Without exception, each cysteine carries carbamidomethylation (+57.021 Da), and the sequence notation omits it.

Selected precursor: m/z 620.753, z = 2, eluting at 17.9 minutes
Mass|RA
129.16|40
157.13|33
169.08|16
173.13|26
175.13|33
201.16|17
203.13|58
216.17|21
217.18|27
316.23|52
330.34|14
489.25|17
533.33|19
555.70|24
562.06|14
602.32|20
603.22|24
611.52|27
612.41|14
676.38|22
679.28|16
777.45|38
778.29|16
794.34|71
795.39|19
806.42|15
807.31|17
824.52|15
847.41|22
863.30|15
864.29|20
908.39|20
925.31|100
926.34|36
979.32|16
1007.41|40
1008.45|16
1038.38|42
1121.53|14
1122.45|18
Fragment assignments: 679.28: y5, 794.34: y6 +D, 925.31: y7 +M, 1038.38: y8 +L, 203.13: b2 +SD, 316.23: b3 +L, 847.41: b7, 1007.41: b8 +C, 1121.53: b9 +N, 216.17: y2-H2O, 217.18: y2-NH3, 908.39: y7-NH3, 175.13: a2, 795.39: y6 M+1, 926.34: y7 M+1, 1008.45: b8 M+1
Best hit: SDLMDRECNT [very strong, 99%]
Formula: C46H77N15O21S2
Monoisotopic mass: 1239.4860 Da
Intensity explained: 54%
Residues the ladder does not order: S1-D2, R6-E7

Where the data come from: The sample material stems from Sus scrofa domesticus. Sample conditions: strain: Duroc; material: seminal plasma extracellular vesicles; method: nano-LC C18, Orbitrap Fusion Lumos, positive mode, data-dependent acquisition. Protease for the digest: trypsin. Fragmentation was done with HCD. Low-resolution MS/MS; allow 0.5 m/z on fragment masses.